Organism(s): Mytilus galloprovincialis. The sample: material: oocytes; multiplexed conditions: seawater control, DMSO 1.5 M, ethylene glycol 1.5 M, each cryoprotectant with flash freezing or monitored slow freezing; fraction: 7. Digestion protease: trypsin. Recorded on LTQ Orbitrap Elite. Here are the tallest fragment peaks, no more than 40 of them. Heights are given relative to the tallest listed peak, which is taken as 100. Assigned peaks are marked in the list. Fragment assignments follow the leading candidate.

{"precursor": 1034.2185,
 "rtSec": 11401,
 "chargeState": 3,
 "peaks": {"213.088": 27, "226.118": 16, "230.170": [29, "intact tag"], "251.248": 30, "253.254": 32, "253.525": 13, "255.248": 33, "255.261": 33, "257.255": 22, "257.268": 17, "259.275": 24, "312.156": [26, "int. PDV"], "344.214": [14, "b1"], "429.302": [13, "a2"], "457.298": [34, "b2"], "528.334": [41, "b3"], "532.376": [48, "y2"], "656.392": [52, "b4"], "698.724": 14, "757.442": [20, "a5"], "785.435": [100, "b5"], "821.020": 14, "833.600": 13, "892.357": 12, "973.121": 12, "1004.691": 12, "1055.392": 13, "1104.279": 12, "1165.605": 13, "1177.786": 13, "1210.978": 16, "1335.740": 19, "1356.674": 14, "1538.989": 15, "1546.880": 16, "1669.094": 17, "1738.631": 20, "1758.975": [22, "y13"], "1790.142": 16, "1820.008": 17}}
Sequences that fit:
#1 [+229.1629]-NLAQEPQNSMPDVILWMISGDK[+229.1629]R, probability 90%
Modifications: a TMT 6/10/11-plex tag on the N-terminus and a TMT 6/10/11-plex tag on K22
Theoretical neutral mass: 3099.6251 Da
Precursor mass error: +2.8 ppm
Intensity explained: 43%
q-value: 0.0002
Neutral mass: 3099.634 Da
Residues whose order the peaks leave open: P6-M10, P11-D21, K22-R23